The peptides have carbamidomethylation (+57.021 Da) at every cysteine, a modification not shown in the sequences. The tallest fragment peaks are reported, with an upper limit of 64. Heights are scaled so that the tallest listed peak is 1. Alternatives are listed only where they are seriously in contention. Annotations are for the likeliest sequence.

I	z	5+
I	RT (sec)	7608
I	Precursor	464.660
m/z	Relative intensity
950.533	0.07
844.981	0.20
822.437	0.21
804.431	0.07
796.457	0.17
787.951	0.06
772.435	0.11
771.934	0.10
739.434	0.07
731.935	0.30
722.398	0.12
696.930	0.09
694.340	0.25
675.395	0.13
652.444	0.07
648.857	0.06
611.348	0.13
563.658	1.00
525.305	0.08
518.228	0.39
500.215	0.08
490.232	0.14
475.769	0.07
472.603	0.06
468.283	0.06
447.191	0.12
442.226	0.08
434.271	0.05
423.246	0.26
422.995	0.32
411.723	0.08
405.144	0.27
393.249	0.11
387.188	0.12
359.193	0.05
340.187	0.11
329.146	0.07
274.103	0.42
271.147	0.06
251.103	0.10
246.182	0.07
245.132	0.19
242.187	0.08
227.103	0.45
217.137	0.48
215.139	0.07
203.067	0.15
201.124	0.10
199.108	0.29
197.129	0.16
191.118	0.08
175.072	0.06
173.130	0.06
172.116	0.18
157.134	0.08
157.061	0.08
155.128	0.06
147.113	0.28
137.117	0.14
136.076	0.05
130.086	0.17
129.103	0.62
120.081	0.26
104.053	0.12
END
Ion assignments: imm M 104.053 | imm F 120.081 | y1-H2O 129.103 | y1-NH3 130.086 | y1 147.113 | internal-IS-CO 173.130 | internal-SD-CO 175.072 | y3++ 197.129 | internal-PE-CO 199.108 | internal-IS 201.124 | internal-SD 203.067 | a2 217.137 | internal-PE 227.103 | internal-LK 242.187 | b2 245.132 | y2 246.182 | internal-SDA 274.103 | internal-IPE 340.187 | internal-ISDA 387.188 | y3 393.249 | y7++ 411.723 | b4 447.191 | internal-PELK 468.283 | y8++ 475.769 | a5 490.232 | b5-H2O 500.215 | b5 518.228 | y15+++ 563.658 | y11++ 611.348 | y12++ 675.395 | y6 694.340 | y13++ 731.935 | y14-NH3++ 787.951 | y14++ 796.457 | y7-H2O 804.431 | y7 822.437 | y15++ 844.981 | y8 950.533
Putative IDs:
#1 MISDAIPELKASIKKGEDFVK, high
Formula: C104H175N25O32S; Organism: Homo sapiens; Neutral mass: 2318.264 Da

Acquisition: Species of origin: Homo sapiens. Sample conditions: material: prostate tissue, FFPE radical prostatectomy; extract: whole cell protein extract, FASP digest; method: super-SILAC spike-in, SAX fractionation, Q Exactive. The peptides come from proteins digested with trypsin. The fragmentation method was HCD.